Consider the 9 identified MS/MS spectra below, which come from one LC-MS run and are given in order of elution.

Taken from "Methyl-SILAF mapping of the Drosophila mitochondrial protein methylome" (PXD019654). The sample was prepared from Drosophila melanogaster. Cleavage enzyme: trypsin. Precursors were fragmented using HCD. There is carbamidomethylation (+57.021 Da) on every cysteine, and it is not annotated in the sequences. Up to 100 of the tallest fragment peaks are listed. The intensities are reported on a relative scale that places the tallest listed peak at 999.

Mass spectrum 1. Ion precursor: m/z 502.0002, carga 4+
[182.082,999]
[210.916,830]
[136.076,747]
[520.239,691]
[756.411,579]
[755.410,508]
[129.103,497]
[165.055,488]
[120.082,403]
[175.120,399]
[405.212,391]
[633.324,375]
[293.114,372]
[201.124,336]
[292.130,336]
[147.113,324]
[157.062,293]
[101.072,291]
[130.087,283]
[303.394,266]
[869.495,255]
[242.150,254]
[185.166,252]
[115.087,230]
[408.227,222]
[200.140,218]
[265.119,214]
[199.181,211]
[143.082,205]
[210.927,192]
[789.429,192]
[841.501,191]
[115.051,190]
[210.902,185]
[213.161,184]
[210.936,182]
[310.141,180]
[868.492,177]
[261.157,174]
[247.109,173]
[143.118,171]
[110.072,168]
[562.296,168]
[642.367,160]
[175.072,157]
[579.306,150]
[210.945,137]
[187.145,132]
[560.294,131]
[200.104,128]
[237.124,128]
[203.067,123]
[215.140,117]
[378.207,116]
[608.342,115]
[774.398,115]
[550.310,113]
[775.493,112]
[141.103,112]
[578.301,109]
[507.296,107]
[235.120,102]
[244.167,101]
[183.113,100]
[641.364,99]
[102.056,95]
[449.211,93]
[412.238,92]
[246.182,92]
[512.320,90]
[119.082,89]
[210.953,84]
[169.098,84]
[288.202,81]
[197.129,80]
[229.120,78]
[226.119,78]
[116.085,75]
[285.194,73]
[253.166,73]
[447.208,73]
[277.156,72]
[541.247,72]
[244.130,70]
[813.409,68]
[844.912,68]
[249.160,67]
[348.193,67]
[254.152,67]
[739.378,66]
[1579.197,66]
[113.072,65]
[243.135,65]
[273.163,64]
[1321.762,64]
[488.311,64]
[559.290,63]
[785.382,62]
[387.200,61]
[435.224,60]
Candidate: SDITCSHPHTIFTVFNK picked at isotope +1 [very strong]
Mods: only the fixed ones
Chemical formula: C89H134N24O27S
What each peak is: 756.411 [y6 iso1] | 755.410 [y6] | 129.103 [y1-H2O] | 120.082 [immonium F] | 147.113 [y1] | 130.087 [y1-NH3] | 869.495 [y7 iso1] | 408.227 [y3] | 868.492 [y7] | 261.157 [y2] | 110.072 [immonium H] | 175.072 [a2] | 203.067 [b2] | 378.207 [y6++] | 608.342 [y5] | 507.296 [y4] | 244.130 [y2-NH3] | 844.912 [y14++] | 254.152 [y4++] | 785.382 [y13-H2O++]

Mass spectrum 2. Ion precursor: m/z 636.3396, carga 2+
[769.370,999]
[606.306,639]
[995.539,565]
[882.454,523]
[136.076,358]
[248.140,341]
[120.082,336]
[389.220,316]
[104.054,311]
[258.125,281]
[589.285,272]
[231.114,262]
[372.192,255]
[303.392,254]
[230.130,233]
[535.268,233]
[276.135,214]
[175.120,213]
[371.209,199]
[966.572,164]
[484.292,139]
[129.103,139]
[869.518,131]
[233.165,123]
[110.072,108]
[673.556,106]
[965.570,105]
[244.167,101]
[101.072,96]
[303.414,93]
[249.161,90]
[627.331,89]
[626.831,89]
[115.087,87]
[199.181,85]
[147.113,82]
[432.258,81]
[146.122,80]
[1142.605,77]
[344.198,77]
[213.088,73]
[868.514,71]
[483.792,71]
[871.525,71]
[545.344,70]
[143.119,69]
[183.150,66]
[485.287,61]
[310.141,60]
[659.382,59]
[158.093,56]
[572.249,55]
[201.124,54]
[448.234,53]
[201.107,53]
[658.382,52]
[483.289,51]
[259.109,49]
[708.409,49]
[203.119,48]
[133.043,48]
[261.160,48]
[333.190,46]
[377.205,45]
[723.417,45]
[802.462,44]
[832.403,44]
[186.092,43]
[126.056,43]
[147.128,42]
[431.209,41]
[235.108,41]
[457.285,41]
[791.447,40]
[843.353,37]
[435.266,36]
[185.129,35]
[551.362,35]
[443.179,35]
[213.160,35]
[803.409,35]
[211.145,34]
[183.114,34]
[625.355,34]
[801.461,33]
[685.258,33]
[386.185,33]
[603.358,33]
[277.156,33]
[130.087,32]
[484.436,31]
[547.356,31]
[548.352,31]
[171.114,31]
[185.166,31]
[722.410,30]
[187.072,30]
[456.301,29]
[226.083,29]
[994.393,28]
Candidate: QFLLYASCLR picked at isotope +1 [very strong]
Mods: only the fixed ones
Chemical formula: C58H91N15O15S
What each peak is: 769.370 [y6] | 606.306 [y5] | 995.539 [y8] | 882.454 [y7] | 136.076 [immonium Y] | 248.140 [a2] | 120.082 [immonium F] | 389.220 [b3] | 258.125 [b2-H2O] | 589.285 [y5-NH3] | 372.192 [b3-NH3] | 535.268 [y4] | 276.135 [b2] | 175.120 [y1] | 371.209 [b3-H2O] | 484.292 [b4-H2O] | 233.165 [int(FL-CO)] | 101.072 [a1] | 249.161 [int(LY-CO)] | 627.331 [prec-H2O++ iso1] | 626.831 [prec-H2O++] | 1142.605 [y9] | 158.093 [y1-NH3] | 448.234 [y3] | 259.109 [b2-NH3] | 133.043 [immonium C(cam)] | 261.160 [int(FL)] | 431.209 [y3-NH3] | 235.108 [int(YA)] | 277.156 [int(LY)]

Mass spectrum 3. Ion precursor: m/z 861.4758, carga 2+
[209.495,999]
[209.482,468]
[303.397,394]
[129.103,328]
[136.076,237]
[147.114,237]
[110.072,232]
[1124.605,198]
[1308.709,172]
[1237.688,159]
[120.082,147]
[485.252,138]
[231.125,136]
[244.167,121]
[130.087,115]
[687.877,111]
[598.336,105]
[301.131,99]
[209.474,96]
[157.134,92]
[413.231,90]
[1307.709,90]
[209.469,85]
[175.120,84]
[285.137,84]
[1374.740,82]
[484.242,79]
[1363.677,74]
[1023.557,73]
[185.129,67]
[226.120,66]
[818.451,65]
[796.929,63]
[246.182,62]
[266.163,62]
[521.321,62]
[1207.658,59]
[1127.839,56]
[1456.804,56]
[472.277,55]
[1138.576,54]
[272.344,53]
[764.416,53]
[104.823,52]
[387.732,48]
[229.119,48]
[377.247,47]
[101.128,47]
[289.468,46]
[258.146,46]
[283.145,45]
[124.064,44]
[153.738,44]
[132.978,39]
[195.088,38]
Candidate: AIYHLTMLATPELVK + a sodium ion in place of a proton (+21.982 Da) (site open) [strong]
What each peak is: 129.103 [y1-H2O] | 136.076 [immonium Y] | 147.114 [y1] | 110.072 [immonium H] | 1124.605 [y10] | 1237.688 [y11] | 485.252 [b4] | 130.087 [y1-NH3] | 687.877 [y12++] | 598.336 [b5] | 157.134 [a2] | 1374.740 [y12] | 1363.677 [b12] | 1023.557 [y9] | 185.129 [b2] | 246.182 [y2]

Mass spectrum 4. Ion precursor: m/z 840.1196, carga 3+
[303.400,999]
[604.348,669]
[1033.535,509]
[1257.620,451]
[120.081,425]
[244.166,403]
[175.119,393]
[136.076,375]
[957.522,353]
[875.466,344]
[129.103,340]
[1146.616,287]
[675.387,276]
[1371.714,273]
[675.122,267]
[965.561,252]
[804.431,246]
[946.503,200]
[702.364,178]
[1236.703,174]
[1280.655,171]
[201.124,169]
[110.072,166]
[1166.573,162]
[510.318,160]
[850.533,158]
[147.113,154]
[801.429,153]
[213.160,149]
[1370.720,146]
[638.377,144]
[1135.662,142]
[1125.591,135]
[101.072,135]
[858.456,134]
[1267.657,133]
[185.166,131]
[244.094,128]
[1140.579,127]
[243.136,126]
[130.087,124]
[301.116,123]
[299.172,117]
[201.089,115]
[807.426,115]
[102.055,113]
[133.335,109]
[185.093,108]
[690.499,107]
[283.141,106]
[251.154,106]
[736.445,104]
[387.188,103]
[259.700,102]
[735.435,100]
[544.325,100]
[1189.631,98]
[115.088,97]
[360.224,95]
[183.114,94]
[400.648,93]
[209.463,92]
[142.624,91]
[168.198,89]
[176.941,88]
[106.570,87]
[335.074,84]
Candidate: RLEVGM[Oxidation]VGVNEGIISAAEAPFGGVK picked at isotope +2 [very strong]
Mods: oxidation on M6
Chemical formula: C110H182N30O35S
What each peak is: 604.348 [y6] | 1033.535 [y11] | 1257.620 [b12] | 120.081 [immonium F] | 957.522 [b9] | 875.466 [y9] | 129.103 [y1-H2O] | 1146.616 [y12] | 675.387 [y7] | 1371.714 [b13 iso1] | 804.431 [y8] | 946.503 [y10] | 702.364 [b6] | 147.113 [y1] | 801.429 [b7] | 1370.720 [b13] | 858.456 [b8] | 130.087 [y1-NH3] | 301.116 [int(NEG)] | 102.055 [immonium E] | 360.224 [y4]

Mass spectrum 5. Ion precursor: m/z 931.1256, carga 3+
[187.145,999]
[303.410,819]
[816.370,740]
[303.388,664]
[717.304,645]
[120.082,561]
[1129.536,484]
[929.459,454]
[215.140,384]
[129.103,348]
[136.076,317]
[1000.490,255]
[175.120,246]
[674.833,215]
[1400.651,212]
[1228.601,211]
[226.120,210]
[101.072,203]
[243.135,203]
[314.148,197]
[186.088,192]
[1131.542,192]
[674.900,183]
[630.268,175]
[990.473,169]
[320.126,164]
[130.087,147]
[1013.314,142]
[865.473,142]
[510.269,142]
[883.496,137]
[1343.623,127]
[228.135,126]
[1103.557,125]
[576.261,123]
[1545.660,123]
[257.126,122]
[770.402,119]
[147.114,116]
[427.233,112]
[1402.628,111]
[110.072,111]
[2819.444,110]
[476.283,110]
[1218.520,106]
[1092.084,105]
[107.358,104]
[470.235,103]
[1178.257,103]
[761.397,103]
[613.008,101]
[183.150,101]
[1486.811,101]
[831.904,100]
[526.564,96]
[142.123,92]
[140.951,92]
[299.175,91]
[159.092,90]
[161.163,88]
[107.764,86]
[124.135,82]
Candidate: TIGQQLELSASNFGDVEAIVSCHEGK picked at isotope +2 [very strong]
Mods: only the fixed ones
Chemical formula: C118H189N33O43S
What each peak is: 187.145 [a2] | 816.370 [y7] | 717.304 [y6] | 120.082 [immonium F] | 1129.536 [y10] | 929.459 [y8] | 215.140 [b2] | 129.103 [y1-H2O] | 1000.490 [y9] | 1400.651 [y13] | 1228.601 [y11] | 101.072 [immonium Q] | 243.135 [int(LE)] | 314.148 [int(GQQ)] | 186.088 [int(GQ)] | 1131.542 [y21++] | 630.268 [y5] | 320.126 [int(FGD)] | 130.087 [y1-NH3] | 865.473 [b8-H2O] | 510.269 [b5-H2O] | 883.496 [b8] | 1343.623 [y12] | 257.126 [int(QQ)] | 770.402 [b7] | 147.114 [y1] | 427.233 [int(IGQQ)] | 110.072 [immonium H] | 470.235 [y4] | 299.175 [int(IGQ)]

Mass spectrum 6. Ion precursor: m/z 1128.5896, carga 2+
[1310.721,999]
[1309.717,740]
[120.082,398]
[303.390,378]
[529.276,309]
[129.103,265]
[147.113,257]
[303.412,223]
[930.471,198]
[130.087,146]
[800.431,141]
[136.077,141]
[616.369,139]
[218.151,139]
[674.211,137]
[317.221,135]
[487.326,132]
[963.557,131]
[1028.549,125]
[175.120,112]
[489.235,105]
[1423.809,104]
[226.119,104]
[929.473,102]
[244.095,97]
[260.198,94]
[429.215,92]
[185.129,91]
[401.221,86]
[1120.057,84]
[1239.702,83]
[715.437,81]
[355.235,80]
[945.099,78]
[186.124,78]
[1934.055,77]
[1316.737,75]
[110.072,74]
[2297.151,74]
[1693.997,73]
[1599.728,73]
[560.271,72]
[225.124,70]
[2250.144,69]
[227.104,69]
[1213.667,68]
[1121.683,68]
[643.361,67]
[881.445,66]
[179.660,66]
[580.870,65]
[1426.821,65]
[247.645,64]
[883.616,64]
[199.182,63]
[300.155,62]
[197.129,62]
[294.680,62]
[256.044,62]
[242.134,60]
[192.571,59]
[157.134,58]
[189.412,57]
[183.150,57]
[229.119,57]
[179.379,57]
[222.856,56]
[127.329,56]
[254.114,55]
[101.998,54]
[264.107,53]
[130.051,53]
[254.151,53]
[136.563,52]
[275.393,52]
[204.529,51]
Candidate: GKSSEAAQQEYITFVEGLVAK picked at isotope +1 [very strong]
Mods: none
Chemical formula: C100H159N25O34
What each peak is: 120.082 [immonium F] | 129.103 [y1-H2O] | 147.113 [y1] | 130.087 [y1-NH3] | 136.077 [immonium Y] | 616.369 [y6] | 218.151 [y2] | 317.221 [y3] | 487.326 [y5] | 963.557 [y9] | 489.235 [b5] | 1239.702 [y11] | 715.437 [y7] | 186.124 [b2] | 560.271 [b6] | 300.155 [int(EGL)]

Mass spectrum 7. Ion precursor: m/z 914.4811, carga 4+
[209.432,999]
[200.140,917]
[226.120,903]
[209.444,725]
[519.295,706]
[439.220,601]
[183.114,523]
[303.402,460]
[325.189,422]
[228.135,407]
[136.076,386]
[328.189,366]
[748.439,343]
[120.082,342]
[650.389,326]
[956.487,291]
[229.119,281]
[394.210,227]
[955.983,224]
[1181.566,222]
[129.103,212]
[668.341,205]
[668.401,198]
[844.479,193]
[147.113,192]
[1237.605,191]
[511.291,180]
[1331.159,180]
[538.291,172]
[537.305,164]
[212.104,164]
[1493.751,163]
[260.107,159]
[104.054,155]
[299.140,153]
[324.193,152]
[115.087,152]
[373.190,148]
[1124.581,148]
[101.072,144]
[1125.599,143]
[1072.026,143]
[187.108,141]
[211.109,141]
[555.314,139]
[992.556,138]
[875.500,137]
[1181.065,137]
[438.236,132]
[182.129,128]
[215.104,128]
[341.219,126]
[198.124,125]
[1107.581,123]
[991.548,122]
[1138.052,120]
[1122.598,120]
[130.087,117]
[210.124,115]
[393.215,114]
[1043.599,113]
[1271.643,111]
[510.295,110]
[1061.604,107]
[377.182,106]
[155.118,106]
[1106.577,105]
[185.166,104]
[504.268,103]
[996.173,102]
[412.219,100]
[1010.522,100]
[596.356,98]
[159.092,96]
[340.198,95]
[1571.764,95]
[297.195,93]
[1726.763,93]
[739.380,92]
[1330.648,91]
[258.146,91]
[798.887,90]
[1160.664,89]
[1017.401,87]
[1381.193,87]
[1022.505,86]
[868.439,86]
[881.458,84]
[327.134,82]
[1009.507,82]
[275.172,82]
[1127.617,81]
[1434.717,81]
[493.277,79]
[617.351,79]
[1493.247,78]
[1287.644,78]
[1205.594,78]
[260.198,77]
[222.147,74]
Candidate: QVLDVLPQVSVISMTMPNKHYFNFDTKPFQK picked at isotope +3 [very strong]
Mods: none
Chemical formula: C168H259N41O46S2
What each peak is: 200.140 [a2] | 226.120 [int(PQ)] | 519.295 [y4] | 439.220 [b4-NH3] | 325.189 [int(PQV)] | 228.135 [b2] | 136.076 [immonium Y] | 328.189 [int(VLD)] | 748.439 [y6] | 120.082 [immonium F] | 650.389 [b6-H2O] | 956.487 [y15++ iso1] | 229.119 [int(LD)] | 955.983 [y15++] | 1181.566 [y19++ iso1] | 129.103 [y1-H2O] | 668.401 [b6] | 147.113 [y1] | 1237.605 [y20++] | 511.291 [int(PQVSV)] | 1331.159 [y22++ iso1] | 538.291 [b5-NH3] | 537.305 [b5-H2O] | 212.104 [int(PN)] | 104.054 [immonium M] | 324.193 [y5++] | 373.190 [int(PFQ)] | 1124.581 [y9] | 101.072 [a1] | 1072.026 [y17++] | 187.108 [int(VS)] | 211.109 [b2-NH3] | 555.314 [b5] | 875.500 [b8-H2O] | 1181.065 [y19++] | 438.236 [b4-H2O] | 215.104 [int(DV)] | 341.219 [b3] | 198.124 [int(PQ-CO)] | 1107.581 [y9-H2O iso1] | 130.087 [y1-NH3] | 210.124 [b2-H2O] | 1271.643 [y10] | 1061.604 [b10-H2O] | 1106.577 [y9-H2O] | 412.219 [int(PQVS)] | 1010.522 [y8] | 340.198 [int(PNK)] | 1571.764 [y12] | 1330.648 [y22++] | 258.146 [y2-NH3] | 1160.664 [b11-H2O] | 881.458 [b23+++] | 275.172 [y2] | 1434.717 [y11]

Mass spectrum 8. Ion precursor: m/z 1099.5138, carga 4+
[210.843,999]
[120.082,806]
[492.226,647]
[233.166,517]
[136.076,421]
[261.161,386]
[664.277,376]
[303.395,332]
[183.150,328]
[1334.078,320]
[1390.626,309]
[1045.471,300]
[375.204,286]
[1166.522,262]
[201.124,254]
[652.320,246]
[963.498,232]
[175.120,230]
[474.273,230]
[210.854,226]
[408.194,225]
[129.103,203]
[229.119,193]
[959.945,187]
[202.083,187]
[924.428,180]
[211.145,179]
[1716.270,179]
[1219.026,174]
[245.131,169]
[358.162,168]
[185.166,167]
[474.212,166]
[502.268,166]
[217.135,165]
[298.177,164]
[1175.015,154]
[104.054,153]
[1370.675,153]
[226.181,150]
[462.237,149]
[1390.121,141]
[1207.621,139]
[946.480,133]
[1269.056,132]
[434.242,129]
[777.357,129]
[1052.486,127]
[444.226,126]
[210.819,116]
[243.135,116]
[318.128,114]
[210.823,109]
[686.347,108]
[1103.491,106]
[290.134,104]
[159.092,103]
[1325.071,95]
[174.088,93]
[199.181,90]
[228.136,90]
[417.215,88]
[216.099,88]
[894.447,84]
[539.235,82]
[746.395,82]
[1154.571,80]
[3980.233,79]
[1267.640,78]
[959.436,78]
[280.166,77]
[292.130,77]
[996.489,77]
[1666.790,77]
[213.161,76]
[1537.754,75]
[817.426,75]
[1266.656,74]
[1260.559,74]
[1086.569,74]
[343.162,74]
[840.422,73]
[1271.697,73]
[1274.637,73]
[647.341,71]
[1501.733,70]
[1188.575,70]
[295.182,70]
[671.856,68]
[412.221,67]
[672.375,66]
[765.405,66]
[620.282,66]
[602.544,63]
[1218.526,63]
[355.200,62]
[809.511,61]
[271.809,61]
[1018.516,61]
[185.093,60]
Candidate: FLNSPISGFPFYMLIETSGSN[Deamidated]GDHDEEKINQFIGDGMER picked at isotope +2 [strong]
Mods: deamidation on N21
Chemical formula: C194H286N48O65S2
What each peak is: 120.082 [immonium F] | 492.226 [y4] | 233.166 [a2] | 136.076 [immonium Y] | 261.161 [b2] | 664.277 [y6] | 183.150 [int(PI-CO)] | 1390.626 [y25++ iso1] | 1045.471 [y18++] | 375.204 [b3] | 1166.522 [y10] | 201.124 [int(IS)] | 652.320 [int(PFYML)] | 963.498 [b9] | 175.120 [y1] | 408.194 [int(PFY)] | 959.945 [y16++ iso1] | 202.083 [int(NS)] | 924.428 [y8] | 211.145 [int(PI)] | 1219.026 [y22++ iso1] | 245.131 [int(FP)] | 474.212 [y4-H2O] | 502.268 [int(PISGF)] | 217.135 [int(FP-CO)] | 298.177 [int(SPI)] | 1175.015 [y21++] | 104.054 [immonium M] | 1370.675 [b12] | 462.237 [b4] | 1390.121 [y25++] | 1207.621 [b11] | 946.480 [b9-NH3] | 1269.056 [y23++] | 434.242 [a4] | 777.357 [y7] | 1052.486 [y9] | 444.226 [b4-H2O] | 243.135 [int(IE)] | 1325.071 [y24-NH3++] | 174.088 [int(NS-CO)] | 228.136 [int(LN)] | 539.235 [int(PFYM)] | 959.436 [y16++] | 280.166 [int(SPI-H2O)] | 292.130 [int(SGF)] | 343.162 [int(IGDG)] | 1501.733 [b13] | 412.221 [int(LNSP)] | 672.375 [b6] | 765.405 [int(PFYMLI)] | 1218.526 [y22++] | 355.200 [int(PISG)] | 185.093 [int(SP)]

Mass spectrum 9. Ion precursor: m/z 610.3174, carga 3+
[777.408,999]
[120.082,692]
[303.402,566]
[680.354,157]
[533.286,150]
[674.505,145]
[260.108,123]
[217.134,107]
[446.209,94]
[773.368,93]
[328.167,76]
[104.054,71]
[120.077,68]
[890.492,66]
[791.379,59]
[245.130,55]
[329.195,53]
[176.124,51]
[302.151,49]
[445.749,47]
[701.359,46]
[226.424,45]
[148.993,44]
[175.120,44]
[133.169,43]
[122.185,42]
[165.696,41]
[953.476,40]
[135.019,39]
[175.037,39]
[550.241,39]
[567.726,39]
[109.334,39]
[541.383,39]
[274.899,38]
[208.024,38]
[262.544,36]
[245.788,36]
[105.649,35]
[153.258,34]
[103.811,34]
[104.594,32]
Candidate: MQVSPFTFLPFGFGPR picked at isotope +1 [very strong]
Mods: none
Chemical formula: C89H126N20O20S
What each peak is: 777.408 [y7] | 120.082 [immonium F] | 680.354 [y6] | 533.286 [y5] | 260.108 [b2] | 217.134 [int(PF-CO)] | 446.209 [b4] | 773.368 [b7-H2O] | 104.054 [immonium M] | 890.492 [y8] | 791.379 [b7] | 245.130 [int(PF)] | 329.195 [y3] | 302.151 [int(PFG)] | 445.749 [y8++] | 175.120 [y1]